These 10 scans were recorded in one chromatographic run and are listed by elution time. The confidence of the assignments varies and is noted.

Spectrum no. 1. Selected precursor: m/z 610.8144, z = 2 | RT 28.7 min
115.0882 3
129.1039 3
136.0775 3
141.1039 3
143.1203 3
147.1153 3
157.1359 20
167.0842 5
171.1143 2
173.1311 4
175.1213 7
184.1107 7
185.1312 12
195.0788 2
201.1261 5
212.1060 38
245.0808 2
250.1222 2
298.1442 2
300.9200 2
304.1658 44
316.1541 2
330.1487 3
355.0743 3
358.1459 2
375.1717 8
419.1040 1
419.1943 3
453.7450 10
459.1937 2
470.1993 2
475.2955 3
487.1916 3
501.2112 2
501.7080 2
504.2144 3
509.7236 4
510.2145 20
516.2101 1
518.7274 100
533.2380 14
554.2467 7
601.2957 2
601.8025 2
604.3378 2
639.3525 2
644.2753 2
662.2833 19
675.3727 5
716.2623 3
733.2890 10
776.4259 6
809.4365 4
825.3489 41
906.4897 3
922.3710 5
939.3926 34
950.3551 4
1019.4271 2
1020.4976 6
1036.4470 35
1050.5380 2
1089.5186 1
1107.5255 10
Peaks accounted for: [(147.1153, "y1 +K"), (475.2955, "y4 +TQV"), (604.3378, "y5 +E"), (675.3727, "y6 +A"), (776.4259, "y7 +T"), (1020.4976, "y9 +DE"), (1107.5255, "y10 +S"), (201.1261, "b2 +IS"), (316.1541, "b3 +D"), (129.1039, "y1-H2O"), (1089.5186, "y10-H2O"), (298.1442, "b3-H2O"), (173.1311, "a2"), (601.8025, "parent-H2O++")]
Rank 1: ISDETAETQVK
Confidence in the match: probable
Lower-ranked matches: none
Chemical formula: C50H85N13O22
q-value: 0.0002
Residues the ladder does not order: T8-V10
Looks chimeric with: IAPNYENDER [z=2] - y1 175.1213, b2 185.1312, y2 304.1658, y3 419.1943, y4 533.2380, y5 662.2833, y6 825.3489, y7 939.3926, y8 1036.4470

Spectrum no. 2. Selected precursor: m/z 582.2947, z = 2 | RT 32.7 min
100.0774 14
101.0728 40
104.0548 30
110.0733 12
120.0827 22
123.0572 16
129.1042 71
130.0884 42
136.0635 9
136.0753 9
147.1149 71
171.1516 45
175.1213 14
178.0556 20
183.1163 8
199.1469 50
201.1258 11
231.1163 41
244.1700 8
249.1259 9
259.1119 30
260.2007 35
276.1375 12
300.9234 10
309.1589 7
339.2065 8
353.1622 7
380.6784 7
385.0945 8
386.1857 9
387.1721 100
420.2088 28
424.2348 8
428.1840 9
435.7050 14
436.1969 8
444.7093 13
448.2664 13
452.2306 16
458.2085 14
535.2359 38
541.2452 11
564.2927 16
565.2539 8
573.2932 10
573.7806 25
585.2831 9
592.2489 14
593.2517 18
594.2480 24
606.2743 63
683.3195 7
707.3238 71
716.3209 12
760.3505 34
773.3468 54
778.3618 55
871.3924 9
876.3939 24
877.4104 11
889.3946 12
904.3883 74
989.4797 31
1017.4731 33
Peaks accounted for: [(147.1149, "y1 +K"), (260.2007, "y2 +L"), (448.2664, "y4 +GM"), (386.1857, "b3 +NRD"), (585.2831, "b5 +QA"), (716.3209, "b6 +M"), (773.3468, "b7 +G"), (387.1721, "b7++"), (904.3883, "b8 +M"), (1017.4731, "b9 +L"), (129.1042, "y1-H2O"), (130.0884, "y1-NH3"), (876.3939, "a8"), (989.4797, "a9"), (573.2932, "parent-H2O++"), (573.7806, "parent-NH3++"), (101.0728, "imm(Q)"), (104.0548, "imm(M)")]
Rank 1: NRDQAMGMLK
Confidence in the match: secure
Lower-ranked matches: none
Chemical formula: C46H82N16O15S2
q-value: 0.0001
Residues the ladder does not order: N1-D3, Q4-A5

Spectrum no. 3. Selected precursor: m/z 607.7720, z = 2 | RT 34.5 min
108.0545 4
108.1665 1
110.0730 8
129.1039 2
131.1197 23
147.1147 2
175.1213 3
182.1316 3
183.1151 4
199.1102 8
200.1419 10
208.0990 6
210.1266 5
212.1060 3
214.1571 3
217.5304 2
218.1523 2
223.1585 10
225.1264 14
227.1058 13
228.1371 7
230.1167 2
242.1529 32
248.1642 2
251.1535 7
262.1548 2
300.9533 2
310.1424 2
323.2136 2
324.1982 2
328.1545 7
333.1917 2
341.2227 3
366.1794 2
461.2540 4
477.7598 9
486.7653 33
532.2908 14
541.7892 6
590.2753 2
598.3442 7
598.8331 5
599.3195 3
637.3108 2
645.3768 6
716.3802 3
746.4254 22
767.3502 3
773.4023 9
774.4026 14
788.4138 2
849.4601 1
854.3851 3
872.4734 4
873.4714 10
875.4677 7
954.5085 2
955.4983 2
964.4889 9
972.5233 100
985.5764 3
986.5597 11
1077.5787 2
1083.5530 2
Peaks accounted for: [(147.1147, "y1 +K"), (767.3502, "y6"), (854.3851, "y7 +S"), (230.1167, "b3 +ASA"), (129.1039, "y1-H2O"), (212.1060, "b3-H2O")]
Rank 1: ASAMSPYMNDK
Confidence in the match: probable
Lower-ranked matches: none
Chemical formula: C50H79N13O18S2
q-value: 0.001
Residues the ladder does not order: A1-A3, P6-D10

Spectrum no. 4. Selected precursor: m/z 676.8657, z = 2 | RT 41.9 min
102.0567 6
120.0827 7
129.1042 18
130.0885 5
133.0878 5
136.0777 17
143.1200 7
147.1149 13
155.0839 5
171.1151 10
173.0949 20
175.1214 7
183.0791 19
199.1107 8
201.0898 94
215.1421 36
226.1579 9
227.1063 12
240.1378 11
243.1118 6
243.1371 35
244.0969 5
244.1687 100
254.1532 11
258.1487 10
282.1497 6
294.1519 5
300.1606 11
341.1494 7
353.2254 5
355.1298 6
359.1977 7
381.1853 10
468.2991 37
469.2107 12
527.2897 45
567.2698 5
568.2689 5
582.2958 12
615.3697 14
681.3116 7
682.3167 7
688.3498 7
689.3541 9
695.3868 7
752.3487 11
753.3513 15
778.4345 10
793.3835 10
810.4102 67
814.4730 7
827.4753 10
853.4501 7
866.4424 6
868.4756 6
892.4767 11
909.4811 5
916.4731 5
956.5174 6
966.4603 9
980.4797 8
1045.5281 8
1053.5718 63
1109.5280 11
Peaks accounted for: [(147.1149, "y1 +K"), (244.1687, "y2 +P"), (359.1977, "y3 +D"), (827.4753, "y7"), (956.5174, "y8 +E"), (1053.5718, "y9 +P"), (527.2897, "y9++"), (201.0898, "b2 +EA"), (300.1606, "b3 +V"), (129.1042, "y1-H2O"), (130.0885, "y1-NH3"), (226.1579, "y2-H2O"), (183.0791, "b2-H2O"), (282.1497, "b3-H2O"), (102.0567, "a1"), (173.0949, "a2"), (143.1200, "internal-AV-CO"), (171.1151, "internal-AV"), (199.1107, "internal-PE-CO"), (227.1063, "internal-PE"), (243.1118, "internal-NQ"), (244.0969, "internal-EN"), (341.1494, "internal-PEN"), (469.2107, "internal-PENQ"), (582.2958, "internal-PENQL"), (695.3868, "internal-PENQLL")]
Rank 1: EAVPENQLLDPK
Confidence in the match: secure
Lower-ranked matches: none
Chemical formula: C59H97N15O21
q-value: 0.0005
Residues the ladder does not order: E1-A2, N6-L9
Looks chimeric with: YGNQNYFPPVR [z=2] - y1 175.1214, y4 468.2991, y5 615.3697, y6 778.4345, y7 892.4767

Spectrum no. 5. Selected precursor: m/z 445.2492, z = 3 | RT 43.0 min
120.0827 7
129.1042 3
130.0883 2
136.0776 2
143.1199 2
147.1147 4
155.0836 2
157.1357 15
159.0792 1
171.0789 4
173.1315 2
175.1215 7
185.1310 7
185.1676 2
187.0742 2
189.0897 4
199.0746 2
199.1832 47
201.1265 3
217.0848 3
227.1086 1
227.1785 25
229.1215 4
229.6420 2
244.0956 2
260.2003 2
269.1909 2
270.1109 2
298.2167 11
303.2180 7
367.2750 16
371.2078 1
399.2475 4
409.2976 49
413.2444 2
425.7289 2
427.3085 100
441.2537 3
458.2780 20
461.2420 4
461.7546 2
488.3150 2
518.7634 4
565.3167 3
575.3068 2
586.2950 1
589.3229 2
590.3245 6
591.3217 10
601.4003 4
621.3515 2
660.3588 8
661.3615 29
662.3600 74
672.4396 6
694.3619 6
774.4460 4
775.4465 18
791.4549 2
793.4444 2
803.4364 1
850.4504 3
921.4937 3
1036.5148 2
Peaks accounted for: [(175.1215, "y1 +R"), (303.2180, "y2 +K"), (565.3167, "y4 +FD"), (694.3619, "y5 +E"), (850.4504, "y7 +GV"), (425.7289, "y7++"), (921.4937, "y8 +A"), (1036.5148, "y9 +D"), (518.7634, "y9++"), (575.3068, "y10++ +I"), (185.1310, "b2 +AL"), (298.2167, "b3 +I"), (413.2444, "b4 +D"), (157.1357, "a2"), (120.0827, "imm(F)")]
Rank 1: ALIDAGVEFDKR
Confidence in the match: probable
Lower-ranked matches: none
Chemical formula: C59H96N16O19
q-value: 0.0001
Residues the ladder does not order: A1-L2, G6-V7, F9-D10

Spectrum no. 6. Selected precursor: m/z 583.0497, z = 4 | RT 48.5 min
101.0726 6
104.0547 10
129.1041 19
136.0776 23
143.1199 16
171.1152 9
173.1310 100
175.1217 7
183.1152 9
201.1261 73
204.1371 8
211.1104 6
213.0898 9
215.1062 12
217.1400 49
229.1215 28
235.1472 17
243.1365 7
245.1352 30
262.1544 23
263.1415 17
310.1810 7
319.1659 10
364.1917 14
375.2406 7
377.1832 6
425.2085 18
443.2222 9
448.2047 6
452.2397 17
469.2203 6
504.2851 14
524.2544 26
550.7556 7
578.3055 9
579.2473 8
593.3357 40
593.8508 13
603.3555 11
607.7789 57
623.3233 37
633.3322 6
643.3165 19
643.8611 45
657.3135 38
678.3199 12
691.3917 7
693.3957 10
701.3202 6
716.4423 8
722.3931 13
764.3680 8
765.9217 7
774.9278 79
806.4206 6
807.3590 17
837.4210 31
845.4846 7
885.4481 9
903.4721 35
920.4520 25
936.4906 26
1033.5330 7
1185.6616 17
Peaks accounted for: [(204.1371, "y2 +GK"), (578.3055, "y5 +TC[Carbamidomethyl]L"), (691.3917, "y6 +L"), (806.4206, "y7 +D"), (903.4721, "y8 +P"), (452.2397, "y8++"), (469.2203, "b9++"), (550.7556, "b10++ +Y"), (607.7789, "b11++ +N"), (657.3135, "b12++ +V"), (129.1041, "a2"), (101.0726, "imm(Q)"), (136.0776, "imm(Y)")]
Rank 1: VGYHSAQGHYNVIPDLTC[Carbamidomethyl]LGK
Confidence in the match: probable
Lower-ranked matches: none
Chemical formula: C103H157N29O31S
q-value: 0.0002
Residues the ladder does not order: V1-H9, T17-L19, G20-K21

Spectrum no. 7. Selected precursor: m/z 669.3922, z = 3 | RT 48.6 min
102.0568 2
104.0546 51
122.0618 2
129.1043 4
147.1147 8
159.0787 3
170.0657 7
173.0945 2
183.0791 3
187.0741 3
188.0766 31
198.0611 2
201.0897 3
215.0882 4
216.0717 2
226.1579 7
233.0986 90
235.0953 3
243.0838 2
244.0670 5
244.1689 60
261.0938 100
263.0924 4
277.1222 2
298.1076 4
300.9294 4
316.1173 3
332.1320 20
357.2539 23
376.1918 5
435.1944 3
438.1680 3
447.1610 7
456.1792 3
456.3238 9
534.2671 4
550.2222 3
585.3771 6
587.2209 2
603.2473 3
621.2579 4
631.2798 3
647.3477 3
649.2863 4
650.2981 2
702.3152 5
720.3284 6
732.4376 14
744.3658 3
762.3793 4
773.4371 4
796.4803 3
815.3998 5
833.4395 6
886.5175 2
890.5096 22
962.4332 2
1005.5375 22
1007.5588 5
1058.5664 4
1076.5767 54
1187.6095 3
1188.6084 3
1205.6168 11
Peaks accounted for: no assignments
Rank 1: unknown

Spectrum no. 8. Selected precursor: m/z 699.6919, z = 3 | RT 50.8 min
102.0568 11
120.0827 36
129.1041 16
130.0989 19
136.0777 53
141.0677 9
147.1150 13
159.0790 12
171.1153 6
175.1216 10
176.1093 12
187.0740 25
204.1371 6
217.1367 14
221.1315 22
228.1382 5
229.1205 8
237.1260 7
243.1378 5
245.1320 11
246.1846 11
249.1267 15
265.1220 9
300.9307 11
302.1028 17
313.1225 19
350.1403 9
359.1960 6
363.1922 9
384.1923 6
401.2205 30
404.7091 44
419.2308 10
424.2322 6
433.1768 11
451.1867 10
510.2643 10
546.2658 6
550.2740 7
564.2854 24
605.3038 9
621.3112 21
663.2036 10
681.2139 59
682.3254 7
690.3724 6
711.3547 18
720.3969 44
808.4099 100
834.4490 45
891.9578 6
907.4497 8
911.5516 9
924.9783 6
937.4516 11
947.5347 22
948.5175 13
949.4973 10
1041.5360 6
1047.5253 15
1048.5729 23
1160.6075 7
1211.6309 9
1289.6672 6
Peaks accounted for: [(175.1216, "y1 +R"), (401.2205, "y3 +PE"), (564.2854, "y4 +Y"), (711.3547, "y5 +F"), (808.4099, "y6 +P"), (404.7091, "y6++"), (937.4516, "y7 +E"), (924.9783, "y16++"), (249.1267, "b2 +FT"), (1047.5253, "b10"), (1160.6075, "b11 +L"), (384.1923, "y3-NH3"), (221.1315, "a2"), (102.0568, "imm(E)"), (120.0827, "imm(F)"), (136.0777, "imm(Y)")]
Rank 1: FTGQGEKLDALEPFYPER
Confidence in the match: probable
Lower-ranked matches: none
Chemical formula: C96H141N23O30
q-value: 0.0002
Residues the ladder does not order: F1-T2, G3-A10, P16-E17
Looks chimeric with: ADDFDLVAMSQGK [z=2] - y1 147.1150, b2 187.0740, y2 204.1371, b3 302.1028, y4 419.2308, y5 550.2740, y6 621.3112

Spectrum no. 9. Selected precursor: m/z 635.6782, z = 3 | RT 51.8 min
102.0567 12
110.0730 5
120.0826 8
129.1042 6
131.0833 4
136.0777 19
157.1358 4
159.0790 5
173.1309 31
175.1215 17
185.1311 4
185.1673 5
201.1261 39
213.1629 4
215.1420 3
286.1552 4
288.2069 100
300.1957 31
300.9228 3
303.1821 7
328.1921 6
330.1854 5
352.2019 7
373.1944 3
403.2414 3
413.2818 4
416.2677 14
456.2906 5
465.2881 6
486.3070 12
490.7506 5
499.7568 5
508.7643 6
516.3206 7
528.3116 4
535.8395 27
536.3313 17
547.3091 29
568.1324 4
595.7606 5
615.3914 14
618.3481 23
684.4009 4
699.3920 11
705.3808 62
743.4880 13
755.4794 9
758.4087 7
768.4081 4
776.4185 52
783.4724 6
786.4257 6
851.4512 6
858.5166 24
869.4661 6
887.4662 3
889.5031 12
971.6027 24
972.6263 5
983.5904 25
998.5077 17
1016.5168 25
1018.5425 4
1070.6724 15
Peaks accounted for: [(175.1215, "y1 +R"), (303.1821, "y2 +Q"), (416.2677, "y3 +L"), (547.3091, "y4 +M"), (618.3481, "y5 +A"), (705.3808, "y6 +S"), (776.4185, "y7 +A"), (889.5031, "y8 +I"), (1018.5425, "y9 +E"), (215.1420, "b2 +LT"), (352.2019, "b3 +H"), (465.2881, "b4 +L"), (536.3313, "b5 +A"), (699.3920, "b6 +Y"), (786.4257, "b7 +S"), (887.4662, "b8 +T"), (1016.5168, "b9 +E"), (508.7643, "b9++"), (286.1552, "y2-NH3"), (758.4087, "y7-H2O"), (768.4081, "b7-H2O"), (869.4661, "b8-H2O"), (998.5077, "b9-H2O"), (499.7568, "b9-H2O++"), (131.0833, "internal-AS-CO"), (157.1358, "internal-LA-CO"), (159.0790, "internal-AS"), (185.1311, "internal-LA"), (373.1944, "internal-MLQ"), (102.0567, "imm(E)"), (110.0730, "imm(H)"), (136.0777, "imm(Y)")]
Rank 1: LTHLAYSTEIASAMLQR
Confidence in the match: secure
Lower-ranked matches: none
Chemical formula: C83H137N23O26S
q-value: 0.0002
Residues the ladder does not order: L1-T2
Looks chimeric with: SIVLDKVIDLR [z=2] - b2 201.1261, y2 288.2069, b3 300.1957, b4 413.2818, y4 516.3206, b5 528.3116, y5 615.3914, y6 743.4880, b7 755.4794, y7 858.5166, y8 971.6027, b9 983.5904, y9 1070.6724

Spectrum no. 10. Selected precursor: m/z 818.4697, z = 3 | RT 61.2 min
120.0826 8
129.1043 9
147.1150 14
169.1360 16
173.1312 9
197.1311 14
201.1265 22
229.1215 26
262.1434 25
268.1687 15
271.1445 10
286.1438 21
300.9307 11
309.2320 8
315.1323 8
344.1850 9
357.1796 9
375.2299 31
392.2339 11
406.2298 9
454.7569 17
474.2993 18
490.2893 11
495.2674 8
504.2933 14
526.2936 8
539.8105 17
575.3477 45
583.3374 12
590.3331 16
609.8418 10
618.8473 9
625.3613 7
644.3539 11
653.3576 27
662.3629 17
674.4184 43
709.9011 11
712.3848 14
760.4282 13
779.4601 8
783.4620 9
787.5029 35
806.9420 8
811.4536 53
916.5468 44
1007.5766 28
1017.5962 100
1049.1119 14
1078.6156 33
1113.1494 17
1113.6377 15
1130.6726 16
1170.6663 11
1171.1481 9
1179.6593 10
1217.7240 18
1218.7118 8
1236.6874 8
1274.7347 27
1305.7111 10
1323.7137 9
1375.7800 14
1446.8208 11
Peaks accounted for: [(147.1150, "y1 +K"), (262.1434, "y2 +D"), (375.2299, "y3 +L"), (474.2993, "y4 +V"), (575.3477, "y5 +T"), (674.4184, "y6 +V"), (787.5029, "y7 +L"), (916.5468, "y8 +E"), (1017.5962, "y9 +T"), (1130.6726, "y10 +L"), (1217.7240, "y11 +S"), (1274.7347, "y12 +G"), (1375.7800, "y13 +T"), (1446.8208, "y14 +A"), (1049.1119, "y20++"), (1113.1494, "y22++ +GA"), (1170.6663, "y23++ +D"), (229.1215, "b2 +LD"), (286.1438, "b3 +G"), (357.1796, "b4 +A"), (712.3848, "b7 +AQR"), (811.4536, "b8 +V"), (406.2298, "b8++"), (454.7569, "b9++ +P"), (1007.5766, "b10 +V"), (504.2933, "b10++"), (1078.6156, "b11 +A"), (539.8105, "b11++"), (1179.6593, "b12 +T"), (590.3331, "b12++"), (1236.6874, "b13 +G"), (618.8473, "b13++"), (1323.7137, "b14 +S"), (662.3629, "b14++"), (129.1043, "y1-H2O"), (609.8418, "b13-H2O++"), (1305.7111, "b14-H2O"), (653.3576, "b14-H2O++"), (709.9011, "b15-H2O++"), (760.4282, "b16-H2O++"), (201.1265, "a2"), (783.4620, "a8"), (169.1360, "internal-VP-CO"), (197.1311, "internal-VP"), (268.1687, "internal-PVA"), (271.1445, "internal-AAQ"), (315.1323, "internal-DGAA"), (344.1850, "internal-LTE")]
Rank 1: LDGAAQRVPVATGSLTELVTVLDK
Confidence in the match: secure
Lower-ranked matches: none
Chemical formula: C107H185N29O36
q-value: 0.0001
Residues the ladder does not order: A5-R7

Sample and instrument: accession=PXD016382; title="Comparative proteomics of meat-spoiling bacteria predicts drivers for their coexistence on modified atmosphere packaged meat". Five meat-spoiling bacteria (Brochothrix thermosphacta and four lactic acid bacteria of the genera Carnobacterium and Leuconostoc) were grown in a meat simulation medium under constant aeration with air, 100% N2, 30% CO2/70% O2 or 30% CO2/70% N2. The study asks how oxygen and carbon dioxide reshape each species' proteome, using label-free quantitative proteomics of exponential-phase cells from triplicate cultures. Recorded for this sample: material: bacterial cells; medium: meat simulation medium; time: exponential growth phase. Enzyme: trypsin. Recorded with HCD fragmentation (instrument: Q Exactive HF-X).